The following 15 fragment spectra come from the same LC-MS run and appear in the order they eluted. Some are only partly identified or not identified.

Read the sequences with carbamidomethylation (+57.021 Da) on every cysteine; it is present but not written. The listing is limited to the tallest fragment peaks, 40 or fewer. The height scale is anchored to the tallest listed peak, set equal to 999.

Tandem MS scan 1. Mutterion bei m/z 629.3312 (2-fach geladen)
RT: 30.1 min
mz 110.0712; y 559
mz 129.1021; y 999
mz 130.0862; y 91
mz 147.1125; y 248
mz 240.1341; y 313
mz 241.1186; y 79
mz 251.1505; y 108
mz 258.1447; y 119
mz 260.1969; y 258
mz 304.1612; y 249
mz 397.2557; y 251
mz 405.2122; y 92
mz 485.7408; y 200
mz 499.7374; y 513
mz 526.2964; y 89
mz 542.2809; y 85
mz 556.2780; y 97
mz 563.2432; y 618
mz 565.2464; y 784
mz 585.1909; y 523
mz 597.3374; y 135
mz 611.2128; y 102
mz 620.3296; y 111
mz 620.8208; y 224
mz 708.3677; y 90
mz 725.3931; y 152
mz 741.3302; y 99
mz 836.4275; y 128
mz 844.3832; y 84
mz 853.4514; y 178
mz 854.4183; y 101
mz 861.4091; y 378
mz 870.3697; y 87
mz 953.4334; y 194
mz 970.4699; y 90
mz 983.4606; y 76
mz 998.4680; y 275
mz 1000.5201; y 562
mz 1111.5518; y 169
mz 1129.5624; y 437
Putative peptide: KEFQQAQ(deam)HLK, confident, 99%
Molecular formula: C56H88N16O17; Calculated mass: 1256.6513 Da; Matched intensity: 69%; Backbone bonds with an ion: 9 of 9
Fragment matches:
imm(H): 110.0712
y1-H2O: 129.1021
y1-NH3: 130.0862
y1: 147.1125
b2-H2O: 240.1341
b2-NH3: 241.1186
int HL: 251.1505
b2: 258.1447
y2: 260.1969
y3: 397.2557
b3: 405.2122
b8^2: 499.7374
y4: 526.2964
b9^2: 556.2780
y5: 597.3374
prec-H2O^2: 620.3296
prec-NH3^2: 620.8208
y6-NH3: 708.3677
y6: 725.3931
y7-NH3: 836.4275
b7-NH3: 844.3832
y7: 853.4514
b7: 861.4091
a8: 970.4699
b8: 998.4680
y8: 1000.5201
b9: 1111.5518
y9: 1129.5624

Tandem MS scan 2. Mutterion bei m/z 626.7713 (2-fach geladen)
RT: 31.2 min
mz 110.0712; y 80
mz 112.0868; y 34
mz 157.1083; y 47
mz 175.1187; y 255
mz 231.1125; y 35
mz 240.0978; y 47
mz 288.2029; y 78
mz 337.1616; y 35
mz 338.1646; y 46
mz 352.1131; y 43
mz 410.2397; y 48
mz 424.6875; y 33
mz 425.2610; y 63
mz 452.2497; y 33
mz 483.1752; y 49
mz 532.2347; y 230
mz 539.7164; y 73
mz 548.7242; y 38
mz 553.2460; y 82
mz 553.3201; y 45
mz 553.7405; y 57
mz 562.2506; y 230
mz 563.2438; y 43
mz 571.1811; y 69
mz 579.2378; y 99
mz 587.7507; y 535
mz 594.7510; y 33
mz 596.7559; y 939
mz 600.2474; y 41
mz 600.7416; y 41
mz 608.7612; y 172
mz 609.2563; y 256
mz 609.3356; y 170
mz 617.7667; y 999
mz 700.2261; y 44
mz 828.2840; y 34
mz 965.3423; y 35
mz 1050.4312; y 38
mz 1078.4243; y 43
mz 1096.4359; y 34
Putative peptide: unassigned

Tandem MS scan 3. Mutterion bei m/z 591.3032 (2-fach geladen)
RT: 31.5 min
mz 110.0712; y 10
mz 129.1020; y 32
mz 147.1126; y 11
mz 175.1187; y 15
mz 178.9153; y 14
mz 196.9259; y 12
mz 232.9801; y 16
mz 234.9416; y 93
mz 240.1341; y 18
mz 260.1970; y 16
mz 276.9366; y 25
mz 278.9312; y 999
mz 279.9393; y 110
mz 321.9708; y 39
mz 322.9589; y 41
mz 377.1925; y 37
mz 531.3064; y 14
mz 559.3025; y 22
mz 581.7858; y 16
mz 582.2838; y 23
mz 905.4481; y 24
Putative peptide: SRPPM(ox)SYSLK, possible, 55%; anything else, possible, 45%
Fragment matches:
y1-H2O: 129.1020
y1: 147.1126
y2: 260.1970
prec-CH4SO^2: 559.3025

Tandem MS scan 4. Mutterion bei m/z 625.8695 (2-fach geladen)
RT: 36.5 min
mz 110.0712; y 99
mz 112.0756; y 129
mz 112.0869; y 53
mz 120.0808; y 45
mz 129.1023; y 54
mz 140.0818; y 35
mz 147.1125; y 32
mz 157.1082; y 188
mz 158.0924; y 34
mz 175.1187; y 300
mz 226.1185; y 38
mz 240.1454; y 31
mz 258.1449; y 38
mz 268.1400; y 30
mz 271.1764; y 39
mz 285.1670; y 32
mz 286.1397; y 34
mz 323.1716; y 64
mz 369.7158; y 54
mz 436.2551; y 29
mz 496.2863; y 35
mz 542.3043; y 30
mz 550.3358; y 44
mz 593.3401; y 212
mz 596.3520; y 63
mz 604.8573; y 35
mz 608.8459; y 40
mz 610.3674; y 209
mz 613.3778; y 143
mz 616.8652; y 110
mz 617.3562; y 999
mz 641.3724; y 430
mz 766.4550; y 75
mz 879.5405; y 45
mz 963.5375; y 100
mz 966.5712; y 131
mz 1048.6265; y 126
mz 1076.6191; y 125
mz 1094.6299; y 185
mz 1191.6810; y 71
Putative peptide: RQSLGVPPQLR, confident, 99%
Molecular formula: C54H95N19O15; Calculated mass: 1249.7255 Da; Matched intensity: 84%; Backbone bonds with an ion: 9 of 10; Peptide ends: one end was not made by the enzyme
Fragment matches:
imm(R-NH3): 112.0869
y1-H2O: 157.1082
y1-NH3: 158.0924
y1: 175.1187
int PQ: 226.1185
int SLG: 258.1449
b2-NH3: 268.1400
y2-NH3: 271.1764
b2: 285.1670
int PPQ: 323.1716
b7^2: 369.7158
int PPQL: 436.2551
y4-NH3: 496.2863
b5: 542.3043
y5-NH3: 593.3401
y5: 610.3674
a6: 613.3778
prec-H2O^2: 616.8652
prec-NH3^2: 617.3562
b6: 641.3724
y7: 766.4550
y8: 879.5405
b9: 963.5375
y9: 966.5712
a10: 1048.6265
b10: 1076.6191
y10: 1094.6299

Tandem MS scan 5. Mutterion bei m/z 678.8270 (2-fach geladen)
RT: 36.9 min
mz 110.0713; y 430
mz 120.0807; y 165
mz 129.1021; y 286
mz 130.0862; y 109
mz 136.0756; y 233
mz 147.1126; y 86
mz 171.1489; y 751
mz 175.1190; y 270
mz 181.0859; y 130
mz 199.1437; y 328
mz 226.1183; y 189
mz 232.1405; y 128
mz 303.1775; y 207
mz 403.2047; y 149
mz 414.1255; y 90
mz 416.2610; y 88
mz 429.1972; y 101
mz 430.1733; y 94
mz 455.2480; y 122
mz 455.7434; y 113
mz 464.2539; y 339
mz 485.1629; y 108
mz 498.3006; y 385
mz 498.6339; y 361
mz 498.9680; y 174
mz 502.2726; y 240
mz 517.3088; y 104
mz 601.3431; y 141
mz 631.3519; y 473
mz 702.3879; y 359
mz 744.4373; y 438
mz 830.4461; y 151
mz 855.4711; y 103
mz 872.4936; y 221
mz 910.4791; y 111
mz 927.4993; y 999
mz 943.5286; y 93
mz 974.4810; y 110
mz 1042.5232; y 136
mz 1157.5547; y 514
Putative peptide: SN(-nh3)DNAQINTLAGR, possible, 45%; SNDN(-nh3)AQINTLAGR, unlikely, 25%; anything else, unlikely, 30%
Fragment matches (first sequence):
y1: 175.1190
y2: 232.1405
y3: 303.1775
b4: 414.1255
y4: 416.2610
b5: 485.1629
y5: 517.3088
y6: 631.3519
y7: 744.4373
y8-NH3: 855.4711
y8: 872.4936
y9: 943.5286

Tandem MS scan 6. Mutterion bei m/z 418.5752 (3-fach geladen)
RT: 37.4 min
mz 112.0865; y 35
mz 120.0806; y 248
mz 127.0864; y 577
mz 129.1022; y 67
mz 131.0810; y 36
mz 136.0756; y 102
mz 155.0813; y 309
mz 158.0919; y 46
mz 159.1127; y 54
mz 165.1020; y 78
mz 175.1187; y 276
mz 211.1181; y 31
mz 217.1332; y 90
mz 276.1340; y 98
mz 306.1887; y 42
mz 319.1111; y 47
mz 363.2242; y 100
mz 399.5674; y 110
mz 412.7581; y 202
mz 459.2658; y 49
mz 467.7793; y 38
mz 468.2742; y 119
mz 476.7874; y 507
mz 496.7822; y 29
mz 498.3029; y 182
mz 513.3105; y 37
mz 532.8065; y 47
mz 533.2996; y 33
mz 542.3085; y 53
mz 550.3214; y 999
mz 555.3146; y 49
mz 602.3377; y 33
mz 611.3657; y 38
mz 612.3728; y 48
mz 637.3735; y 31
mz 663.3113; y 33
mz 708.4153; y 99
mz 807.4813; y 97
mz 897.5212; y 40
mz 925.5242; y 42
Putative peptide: GPFQVARP(ox)PIR, unlikely, 25%; GPFQVARP(ox)PLR, unlikely, 25%; GPFQVARPP(ox)IR, unlikely, 25%; anything else, unlikely, 25%
Fragment matches (first sequence):
imm(R-NH3): 112.0865
imm(F): 120.0806
a2: 127.0864
b2: 155.0813
y1-NH3: 158.0919
y1: 175.1187
int FQ: 276.1340
y6^2: 363.2242
y10^3: 399.5674
y7^2: 412.7581
y8-NH3^2: 468.2742
y8^2: 476.7874
y4: 498.3029
y9^2: 550.3214
y5-NH3: 637.3735
y6-NH3: 708.4153
y7-NH3: 807.4813

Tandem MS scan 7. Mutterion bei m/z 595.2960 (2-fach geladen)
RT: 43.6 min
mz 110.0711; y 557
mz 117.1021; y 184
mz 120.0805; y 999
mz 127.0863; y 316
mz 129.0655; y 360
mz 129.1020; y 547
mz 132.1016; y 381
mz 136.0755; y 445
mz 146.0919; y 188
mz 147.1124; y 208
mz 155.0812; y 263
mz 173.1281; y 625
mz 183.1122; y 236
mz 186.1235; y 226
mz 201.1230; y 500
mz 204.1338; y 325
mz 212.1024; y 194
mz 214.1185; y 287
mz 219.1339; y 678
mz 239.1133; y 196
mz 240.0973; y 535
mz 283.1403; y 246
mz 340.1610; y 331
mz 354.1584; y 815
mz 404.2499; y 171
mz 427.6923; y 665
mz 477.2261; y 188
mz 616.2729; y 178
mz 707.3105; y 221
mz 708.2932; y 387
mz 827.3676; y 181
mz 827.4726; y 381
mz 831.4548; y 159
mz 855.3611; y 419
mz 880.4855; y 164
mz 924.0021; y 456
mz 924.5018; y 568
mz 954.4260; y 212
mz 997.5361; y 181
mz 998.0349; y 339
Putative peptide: QQETTHFVSL, possible, 60%; anything else, possible, 40%
Fragment matches:
imm(H): 110.0711
imm(F): 120.0805
y1: 132.1016
y2-H2O: 201.1230
y2: 219.1339
b2-H2O: 239.1133
b2-NH3: 240.0973
int TTH: 340.1610
b6-H2O^2: 354.1584
b7-H2O^2: 427.6923
b8-H2O^2: 477.2261
b6-H2O: 707.3105
b6-NH3: 708.2932
b7-NH3: 855.3611
b8-NH3: 954.4260

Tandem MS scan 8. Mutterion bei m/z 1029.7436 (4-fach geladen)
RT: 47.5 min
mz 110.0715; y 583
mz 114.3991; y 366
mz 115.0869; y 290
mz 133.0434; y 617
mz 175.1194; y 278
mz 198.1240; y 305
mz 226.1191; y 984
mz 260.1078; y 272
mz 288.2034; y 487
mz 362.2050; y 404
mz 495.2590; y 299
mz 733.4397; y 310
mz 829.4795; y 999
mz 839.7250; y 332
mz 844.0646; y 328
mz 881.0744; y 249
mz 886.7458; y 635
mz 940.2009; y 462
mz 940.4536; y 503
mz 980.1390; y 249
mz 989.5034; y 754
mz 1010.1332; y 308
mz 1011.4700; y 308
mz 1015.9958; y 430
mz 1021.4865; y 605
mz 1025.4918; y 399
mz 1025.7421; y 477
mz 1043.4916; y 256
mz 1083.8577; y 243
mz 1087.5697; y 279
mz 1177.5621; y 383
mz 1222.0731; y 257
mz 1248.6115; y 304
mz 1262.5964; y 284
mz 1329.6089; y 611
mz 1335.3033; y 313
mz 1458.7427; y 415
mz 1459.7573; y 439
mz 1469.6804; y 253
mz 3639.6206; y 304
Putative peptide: SQGPQQRPPLLQQCCNELHQEEPLCVCPTLK(fo)GASK, unlikely, 30%; anything else, likely, 70%
Fragment matches:
imm(H): 110.0715
imm(C(cam)): 133.0434
y4: 362.2050
y9^2: 495.2590
y8: 829.4795
b22^3: 886.7458
y9: 989.5034
b25^3: 1010.1332
b17^2: 1011.4700
prec-NH3^4: 1025.4918
prec-NH3^4 M+1: 1025.7421
y11: 1248.6115
b22^2: 1329.6089
y13: 1458.7427
y13 M+1: 1459.7573

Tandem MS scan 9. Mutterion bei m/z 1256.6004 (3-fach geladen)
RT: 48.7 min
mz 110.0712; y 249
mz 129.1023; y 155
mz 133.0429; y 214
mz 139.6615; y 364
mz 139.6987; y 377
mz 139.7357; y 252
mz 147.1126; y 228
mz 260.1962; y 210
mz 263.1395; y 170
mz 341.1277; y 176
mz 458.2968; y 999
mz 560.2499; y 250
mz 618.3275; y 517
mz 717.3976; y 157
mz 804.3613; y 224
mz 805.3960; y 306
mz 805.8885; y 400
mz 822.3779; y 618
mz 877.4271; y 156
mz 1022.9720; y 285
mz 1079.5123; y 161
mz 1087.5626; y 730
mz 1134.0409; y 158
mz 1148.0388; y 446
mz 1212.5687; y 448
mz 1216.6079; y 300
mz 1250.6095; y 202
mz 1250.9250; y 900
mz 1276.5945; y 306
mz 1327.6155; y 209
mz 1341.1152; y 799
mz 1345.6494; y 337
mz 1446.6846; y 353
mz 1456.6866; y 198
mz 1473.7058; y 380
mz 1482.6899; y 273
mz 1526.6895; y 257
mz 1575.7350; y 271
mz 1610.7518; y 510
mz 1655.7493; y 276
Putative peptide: PQ(-nh3)SPQQRPPLLQQCCNELHQEEPLCVCPTLK, unlikely, 10%; PQSPQ(-nh3)QRPPLLQQCCNELHQEEPLCVCPTLK, unlikely, 10%; PQSPQQ(-nh3)RPPLLQQCCNELHQEEPLCVCPTLK, unlikely, 10%; anything else, likely, 70%
Fragment matches (first sequence):
imm(H): 110.0712
y1-H2O: 129.1023
imm(C(cam)): 133.0429
y1: 147.1126
y2: 260.1962
y4: 458.2968
y5: 618.3275
y6: 717.3976
b7: 805.3960
y13^2: 805.8885
y7: 877.4271
b17^2: 1022.9720
b18^2: 1079.5123
y9: 1087.5626
b19^2: 1148.0388
y10: 1216.6079
prec-NH3^3: 1250.9250
b21^2: 1276.5945
b22^2: 1341.1152
y11: 1345.6494
y12-NH3: 1456.6866
y12: 1473.7058
b26^2: 1575.7350
b27^2: 1655.7493

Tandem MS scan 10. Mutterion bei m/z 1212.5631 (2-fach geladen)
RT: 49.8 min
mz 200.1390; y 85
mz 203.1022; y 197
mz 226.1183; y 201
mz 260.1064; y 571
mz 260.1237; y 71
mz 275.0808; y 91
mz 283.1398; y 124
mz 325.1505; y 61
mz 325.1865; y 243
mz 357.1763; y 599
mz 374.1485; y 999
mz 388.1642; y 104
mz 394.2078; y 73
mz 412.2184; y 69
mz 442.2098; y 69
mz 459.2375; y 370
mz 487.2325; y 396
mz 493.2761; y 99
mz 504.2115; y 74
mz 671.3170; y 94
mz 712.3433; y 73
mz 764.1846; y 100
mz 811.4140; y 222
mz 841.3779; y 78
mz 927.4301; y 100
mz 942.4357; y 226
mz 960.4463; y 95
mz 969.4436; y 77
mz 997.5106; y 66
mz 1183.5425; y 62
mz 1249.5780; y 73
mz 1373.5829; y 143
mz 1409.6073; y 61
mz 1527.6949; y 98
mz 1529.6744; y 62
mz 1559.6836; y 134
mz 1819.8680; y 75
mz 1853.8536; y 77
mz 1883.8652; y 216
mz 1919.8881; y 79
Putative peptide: VCNIPQVSVCPFQK(hex)TM(ox)PGPS, probable, 90%
Molecular formula: C103H166N26O35S3; Calculated mass: 2423.1171 Da; Matched intensity: 73%; Backbone bonds with an ion: 11 of 19
Fragment matches:
y2: 203.1022
int PQ: 226.1183
b2: 260.1064
y3: 260.1237
int CN: 275.0808
int NIP: 325.1865
y4: 357.1763
b3: 374.1485
int CNI: 388.1642
int PQVS: 412.2184
a4: 459.2375
b4: 487.2325
y5: 504.2115
int PQVSVC: 671.3170
b6: 712.3433
b7: 811.4140
y16-H2O^2: 960.4463
y16^2: 969.4436
b9: 997.5106
y10-H2O: 1249.5780
y11-H2O: 1409.6073
b14: 1819.8680
y16-H2O: 1919.8881

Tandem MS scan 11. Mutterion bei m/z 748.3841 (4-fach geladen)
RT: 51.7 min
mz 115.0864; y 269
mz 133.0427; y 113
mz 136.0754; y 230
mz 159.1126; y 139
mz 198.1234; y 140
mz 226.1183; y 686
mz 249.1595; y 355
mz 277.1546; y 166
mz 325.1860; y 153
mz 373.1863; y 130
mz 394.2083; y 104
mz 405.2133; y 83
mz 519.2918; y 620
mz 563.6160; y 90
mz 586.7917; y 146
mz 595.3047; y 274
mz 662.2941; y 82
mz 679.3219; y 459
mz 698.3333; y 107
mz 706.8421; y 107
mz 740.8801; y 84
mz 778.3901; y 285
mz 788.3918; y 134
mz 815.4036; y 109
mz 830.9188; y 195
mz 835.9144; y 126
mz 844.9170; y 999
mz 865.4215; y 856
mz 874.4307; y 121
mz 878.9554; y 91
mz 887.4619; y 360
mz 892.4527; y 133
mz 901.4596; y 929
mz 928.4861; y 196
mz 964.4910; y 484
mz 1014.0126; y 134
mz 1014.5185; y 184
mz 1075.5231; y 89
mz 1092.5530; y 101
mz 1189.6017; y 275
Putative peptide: IYQTATHLPK(hex)VCNIPQVSVCPFQK, possible, 60%; anything else, possible, 40%
Fragment matches:
imm(C(cam)): 133.0427
imm(Y): 136.0754
int PQ-CO: 198.1234
int PQ: 226.1183
a2: 249.1595
b2: 277.1546
int NIP: 325.1860
int PFQ: 373.1863
b3: 405.2133
y4: 519.2918
b13^3: 563.6160
y10-NH3^2: 586.7917
y10^2: 595.3047
y5-NH3: 662.2941
y5: 679.3219
y6: 778.3901
b7: 815.4036
b13-H2O^2: 835.9144
b13^2: 844.9170
y7: 865.4215
int PK(hex)VCNI: 874.4307
b14-H2O^2: 892.4527
b14^2: 901.4596
b8: 928.4861
y8: 964.4910
b16^2: 1014.0126
b16^2 M+1: 1014.5185
y9-NH3: 1075.5231
y9: 1092.5530
y10: 1189.6017

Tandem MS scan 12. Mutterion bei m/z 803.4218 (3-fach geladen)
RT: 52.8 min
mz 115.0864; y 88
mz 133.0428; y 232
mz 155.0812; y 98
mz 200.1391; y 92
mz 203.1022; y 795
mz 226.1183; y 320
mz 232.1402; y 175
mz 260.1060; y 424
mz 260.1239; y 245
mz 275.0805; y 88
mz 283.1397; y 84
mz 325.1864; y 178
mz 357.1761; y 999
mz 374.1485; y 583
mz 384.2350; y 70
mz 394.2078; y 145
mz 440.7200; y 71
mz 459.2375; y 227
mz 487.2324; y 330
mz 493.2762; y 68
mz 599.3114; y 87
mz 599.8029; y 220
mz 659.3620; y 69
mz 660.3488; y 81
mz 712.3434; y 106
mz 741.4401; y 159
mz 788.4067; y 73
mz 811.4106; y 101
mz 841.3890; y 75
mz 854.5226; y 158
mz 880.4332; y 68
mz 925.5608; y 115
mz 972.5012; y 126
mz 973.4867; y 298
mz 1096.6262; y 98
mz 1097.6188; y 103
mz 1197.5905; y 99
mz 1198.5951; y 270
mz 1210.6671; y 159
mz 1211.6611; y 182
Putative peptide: NLRPFLLAGNNPQGQQ(deam)WLQGR, possible, 45%; NLRPFLLAGNNPQGQQWLQ(deam)GR, possible, 40%; anything else, unlikely, 15%
Fragment matches (first sequence):
a2: 200.1391
y2: 232.1402
int PQG: 283.1397
b3: 384.2350
y10^2: 599.8029
y5: 659.3620
b6: 741.4401
y6: 788.4067
b7: 854.5226
b8: 925.5608
y8: 973.4867
b10: 1096.6262
y10: 1198.5951
b11: 1210.6671
b11 M+1: 1211.6611

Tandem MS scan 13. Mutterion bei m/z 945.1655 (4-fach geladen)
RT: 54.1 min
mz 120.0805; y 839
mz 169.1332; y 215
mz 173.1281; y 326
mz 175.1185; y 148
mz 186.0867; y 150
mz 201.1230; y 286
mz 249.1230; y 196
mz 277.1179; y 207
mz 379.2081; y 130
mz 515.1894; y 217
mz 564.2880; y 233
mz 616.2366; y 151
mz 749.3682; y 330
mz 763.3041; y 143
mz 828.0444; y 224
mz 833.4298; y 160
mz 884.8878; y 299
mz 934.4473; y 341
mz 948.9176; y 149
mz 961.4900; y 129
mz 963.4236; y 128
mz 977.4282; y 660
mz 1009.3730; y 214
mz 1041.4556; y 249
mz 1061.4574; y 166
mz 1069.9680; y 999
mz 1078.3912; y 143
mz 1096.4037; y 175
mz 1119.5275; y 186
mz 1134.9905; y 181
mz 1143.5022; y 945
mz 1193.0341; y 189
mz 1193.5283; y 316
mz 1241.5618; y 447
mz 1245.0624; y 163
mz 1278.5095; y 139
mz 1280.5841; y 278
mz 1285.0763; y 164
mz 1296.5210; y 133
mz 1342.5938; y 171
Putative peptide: VTPGCAETFMDSPVFGQGQGQEQGQGQGQGQGQGFR with a sodium ion in place of a proton (+21.982 Da); the site is not settled, probable, 90%
Fragment matches:
imm(F): 120.0805
a2: 173.1281
y1: 175.1185
int GQ: 186.0867
b2: 201.1230
int TF: 249.1230
y3: 379.2081
int PGCAE: 515.1894
y5: 564.2880
int PGCAET: 616.2366
y7: 749.3682
y17^2: 884.8878
y9: 934.4473
y18^2: 948.9176
b9: 963.4236
y19^2: 977.4282
y20^2: 1041.4556
y21-NH3^2: 1061.4574
y21^2: 1069.9680
y11: 1119.5275
y22-NH3^2: 1134.9905
y22^2: 1143.5022
y23^2: 1193.0341
y23^2 M+1: 1193.5283
y24^2: 1241.5618
b12-H2O: 1278.5095
y25^2: 1285.0763
b12: 1296.5210
y26^2: 1342.5938

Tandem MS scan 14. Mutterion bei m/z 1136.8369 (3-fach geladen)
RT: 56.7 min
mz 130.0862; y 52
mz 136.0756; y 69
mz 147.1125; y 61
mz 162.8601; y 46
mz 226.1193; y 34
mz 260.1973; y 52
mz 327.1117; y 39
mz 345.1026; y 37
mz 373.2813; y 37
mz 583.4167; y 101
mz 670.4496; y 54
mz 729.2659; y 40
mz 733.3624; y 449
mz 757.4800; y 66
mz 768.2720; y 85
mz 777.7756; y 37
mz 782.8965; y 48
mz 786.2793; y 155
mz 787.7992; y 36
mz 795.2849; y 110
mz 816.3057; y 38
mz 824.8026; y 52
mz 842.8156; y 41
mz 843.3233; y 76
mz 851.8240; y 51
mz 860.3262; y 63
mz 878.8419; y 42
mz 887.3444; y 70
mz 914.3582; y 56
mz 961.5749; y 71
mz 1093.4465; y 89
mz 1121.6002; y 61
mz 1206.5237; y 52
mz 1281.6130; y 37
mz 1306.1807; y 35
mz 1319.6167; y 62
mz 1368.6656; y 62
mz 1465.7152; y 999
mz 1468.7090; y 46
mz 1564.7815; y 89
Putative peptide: YDK(hex)TDESDENDDLAAVPSCCGFSSPLLIK, likely, 80%; anything else, unlikely, 20%
Fragment matches:
y1-NH3: 130.0862
imm(Y): 136.0756
y1: 147.1125
y2: 260.1973
int NDD: 345.1026
y3: 373.2813
y5: 583.4167
y6: 670.4496
y13^2: 733.3624
y7: 757.4800
y14^2: 782.8965
b12-H2O^2: 786.2793
b12^2: 795.2849
b13-H2O^2: 842.8156
b13-H2O^2 M+1: 843.3233
b13^2: 851.8240
b14^2: 887.3444
b6: 914.3582
y9: 961.5749
y10: 1121.6002
y12: 1368.6656
y13: 1465.7152
y14: 1564.7815

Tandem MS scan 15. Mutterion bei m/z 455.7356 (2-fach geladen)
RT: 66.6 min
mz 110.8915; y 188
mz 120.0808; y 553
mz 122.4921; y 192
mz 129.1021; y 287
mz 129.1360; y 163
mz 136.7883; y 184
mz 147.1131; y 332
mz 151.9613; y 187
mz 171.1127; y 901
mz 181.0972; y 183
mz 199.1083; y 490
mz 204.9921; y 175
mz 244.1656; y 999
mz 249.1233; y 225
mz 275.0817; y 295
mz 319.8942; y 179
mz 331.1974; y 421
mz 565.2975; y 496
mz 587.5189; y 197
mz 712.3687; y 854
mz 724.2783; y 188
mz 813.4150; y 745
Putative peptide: PTFFSSPK, confident, 99%
Molecular formula: C44H63N9O12; Calculated mass: 909.4596 Da; Matched intensity: 77%; Backbone bonds with an ion: 6 of 7; Peptide ends: one end was not made by the enzyme
Fragment matches:
imm(F): 120.0808
y1-H2O: 129.1021
y1: 147.1131
a2: 171.1127
b2-H2O: 181.0972
b2: 199.1083
y2: 244.1656
int TF: 249.1233
y3: 331.1974
y5: 565.2975
y6: 712.3687
y7: 813.4150

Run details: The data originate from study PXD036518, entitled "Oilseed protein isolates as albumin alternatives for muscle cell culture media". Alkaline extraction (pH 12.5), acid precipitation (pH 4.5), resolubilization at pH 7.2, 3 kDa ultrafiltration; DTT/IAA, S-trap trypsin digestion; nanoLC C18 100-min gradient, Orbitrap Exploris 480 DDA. The sample: organism: Brassica napus; material: rapeseed protein isolate; extract: alkaline extraction, acid precipitation, soluble at pH 7.2, ultrafiltration 3 kDa. Digestion of the proteins employed trypsin. Instrument used: Orbitrap Exploris 480. Fragmentation used: HCD.